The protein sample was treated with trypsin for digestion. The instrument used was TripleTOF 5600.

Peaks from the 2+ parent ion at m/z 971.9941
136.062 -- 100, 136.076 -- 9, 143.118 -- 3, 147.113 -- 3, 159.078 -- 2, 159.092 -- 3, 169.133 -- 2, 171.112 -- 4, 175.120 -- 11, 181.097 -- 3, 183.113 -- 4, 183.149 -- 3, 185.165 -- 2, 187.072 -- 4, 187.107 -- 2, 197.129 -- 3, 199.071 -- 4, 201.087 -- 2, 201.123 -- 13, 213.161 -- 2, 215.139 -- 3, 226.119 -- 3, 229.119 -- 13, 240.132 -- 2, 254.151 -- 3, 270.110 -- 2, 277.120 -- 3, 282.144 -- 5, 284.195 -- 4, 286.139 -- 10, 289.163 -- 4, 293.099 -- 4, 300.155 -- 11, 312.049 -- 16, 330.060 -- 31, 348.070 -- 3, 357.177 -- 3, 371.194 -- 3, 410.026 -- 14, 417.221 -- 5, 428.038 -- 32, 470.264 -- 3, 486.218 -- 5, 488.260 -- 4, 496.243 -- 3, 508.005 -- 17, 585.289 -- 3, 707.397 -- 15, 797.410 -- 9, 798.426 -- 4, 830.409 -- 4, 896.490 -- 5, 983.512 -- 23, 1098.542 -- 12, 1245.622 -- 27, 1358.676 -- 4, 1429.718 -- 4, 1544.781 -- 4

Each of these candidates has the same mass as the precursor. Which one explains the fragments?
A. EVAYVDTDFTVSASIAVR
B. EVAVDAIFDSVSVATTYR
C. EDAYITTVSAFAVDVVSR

Option: B; peptide: EVAVDAIFDSVSVATTYR. Matched b and y ions per candidate: 3 for A, 12 for B and 1 for C.

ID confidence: 99%
Peak assignments:
136.076	immonium Y
175.120	y1
201.123	a2
229.119	b2
282.144	b3-H2O
286.139	AVD internal
300.155	b3
357.177	AVDA internal
496.243	b5-H2O
585.289	b6
797.410	y7
896.490	y8
983.512	y9
1098.542	y10
1245.622	y11
1358.676	y12
1429.718	y13
1544.781	y14